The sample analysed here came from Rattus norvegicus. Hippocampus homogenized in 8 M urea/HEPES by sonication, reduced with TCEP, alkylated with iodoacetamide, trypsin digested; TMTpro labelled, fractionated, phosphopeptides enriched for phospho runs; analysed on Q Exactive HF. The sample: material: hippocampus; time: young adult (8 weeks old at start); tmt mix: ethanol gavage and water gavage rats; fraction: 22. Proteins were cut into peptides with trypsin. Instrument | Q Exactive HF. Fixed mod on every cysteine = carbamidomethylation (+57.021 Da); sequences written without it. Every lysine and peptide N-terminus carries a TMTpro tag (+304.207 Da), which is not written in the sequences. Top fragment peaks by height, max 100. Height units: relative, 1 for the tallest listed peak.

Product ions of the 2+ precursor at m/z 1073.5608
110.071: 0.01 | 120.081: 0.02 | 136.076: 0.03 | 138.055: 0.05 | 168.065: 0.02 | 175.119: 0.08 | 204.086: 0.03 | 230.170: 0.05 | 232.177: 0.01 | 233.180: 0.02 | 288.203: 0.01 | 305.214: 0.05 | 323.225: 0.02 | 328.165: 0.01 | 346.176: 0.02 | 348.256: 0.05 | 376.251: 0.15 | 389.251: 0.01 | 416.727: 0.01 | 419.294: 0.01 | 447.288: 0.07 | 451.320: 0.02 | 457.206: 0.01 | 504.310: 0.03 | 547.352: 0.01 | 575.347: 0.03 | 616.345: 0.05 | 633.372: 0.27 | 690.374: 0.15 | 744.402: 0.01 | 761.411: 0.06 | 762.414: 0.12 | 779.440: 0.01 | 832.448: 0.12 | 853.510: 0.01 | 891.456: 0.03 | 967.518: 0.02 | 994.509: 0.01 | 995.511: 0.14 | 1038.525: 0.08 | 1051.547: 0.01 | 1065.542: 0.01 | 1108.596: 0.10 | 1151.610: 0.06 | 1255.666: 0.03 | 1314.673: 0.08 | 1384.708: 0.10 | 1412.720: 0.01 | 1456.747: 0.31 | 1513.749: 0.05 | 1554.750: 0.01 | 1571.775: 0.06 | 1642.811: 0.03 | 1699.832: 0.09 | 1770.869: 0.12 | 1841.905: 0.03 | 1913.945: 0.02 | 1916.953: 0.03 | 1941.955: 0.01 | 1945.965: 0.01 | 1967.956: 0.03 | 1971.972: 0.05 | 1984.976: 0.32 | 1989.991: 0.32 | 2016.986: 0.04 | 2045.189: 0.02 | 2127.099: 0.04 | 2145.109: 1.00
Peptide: AAGADAAYIFEEPFTIR (almost certain)
Formula: C93[13C]7H149N21[15N]2O29
Theoretical neutral mass: 2145.1067 Da
Mass error: +0.2 ppm
Backbone bonds with an ion: 15 of 16
Species: Rattus norvegicus
Observed mass: 2145.107 Da
Termini: one end was not made by the enzyme
Order taken from the database: P13-F14
Peak assignments: 120.08 -> immonium F | 136.08 -> immonium Y | 175.12 -> y1 | 288.20 -> y2 | 305.21 -> tag ion | 328.17 -> int PFT-H2O | 346.18 -> int PFT | 348.26 -> a1 | 376.25 -> b1 | 389.25 -> y3 | 419.29 -> a2 | 447.29 -> b2 | 504.31 -> b3 | 547.35 -> a4 | 575.35 -> b4 | 616.35 -> y5-NH3 | 633.37 -> y5 | 690.37 -> b5 | 744.40 -> y6-H2O | 761.41 -> b6 | 762.41 -> y6 | 832.45 -> b7 | 891.46 -> y7 | 967.52 -> a8 | 995.51 -> b8 | 1038.53 -> y8 | 1108.60 -> b9 | 1151.61 -> y9 | 1255.67 -> b10 | 1314.67 -> y10 | 1384.71 -> b11 | 1456.75 -> y12 | 1513.75 -> b12 | 1554.75 -> y13-NH3 | 1571.78 -> y13 | 1642.81 -> y14 | 1699.83 -> y15 | 1770.87 -> y16